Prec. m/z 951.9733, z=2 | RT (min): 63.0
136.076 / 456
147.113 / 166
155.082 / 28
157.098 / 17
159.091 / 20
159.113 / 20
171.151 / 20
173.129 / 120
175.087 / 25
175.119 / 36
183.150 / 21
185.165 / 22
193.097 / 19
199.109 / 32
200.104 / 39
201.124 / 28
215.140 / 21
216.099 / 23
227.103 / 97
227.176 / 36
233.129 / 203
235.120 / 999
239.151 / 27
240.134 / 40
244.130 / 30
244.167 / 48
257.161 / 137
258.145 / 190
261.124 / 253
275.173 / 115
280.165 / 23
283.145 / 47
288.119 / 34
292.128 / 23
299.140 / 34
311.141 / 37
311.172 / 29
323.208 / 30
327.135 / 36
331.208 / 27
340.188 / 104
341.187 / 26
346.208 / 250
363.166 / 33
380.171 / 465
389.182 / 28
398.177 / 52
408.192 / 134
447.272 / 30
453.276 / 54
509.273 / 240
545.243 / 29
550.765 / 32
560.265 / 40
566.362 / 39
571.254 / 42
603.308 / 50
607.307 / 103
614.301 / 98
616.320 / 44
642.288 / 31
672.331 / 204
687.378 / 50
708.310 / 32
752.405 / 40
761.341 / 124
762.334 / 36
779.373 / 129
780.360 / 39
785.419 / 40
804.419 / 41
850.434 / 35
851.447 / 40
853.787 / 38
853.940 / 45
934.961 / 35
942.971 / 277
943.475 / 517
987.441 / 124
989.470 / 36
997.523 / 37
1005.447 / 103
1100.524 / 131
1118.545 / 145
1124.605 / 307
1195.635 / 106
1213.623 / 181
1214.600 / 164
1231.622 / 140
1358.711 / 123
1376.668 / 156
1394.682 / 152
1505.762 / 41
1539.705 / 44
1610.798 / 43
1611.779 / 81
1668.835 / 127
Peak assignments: none
Shortlist: unidentified
Precursor neutral mass: 1901.932 Da

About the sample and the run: organism=Homo sapiens. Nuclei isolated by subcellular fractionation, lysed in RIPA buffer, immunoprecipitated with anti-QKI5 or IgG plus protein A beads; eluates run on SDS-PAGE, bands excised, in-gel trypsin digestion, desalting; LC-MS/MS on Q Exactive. The peptides result from digestion with trypsin. These are HCD spectra acquired on Q Exactive.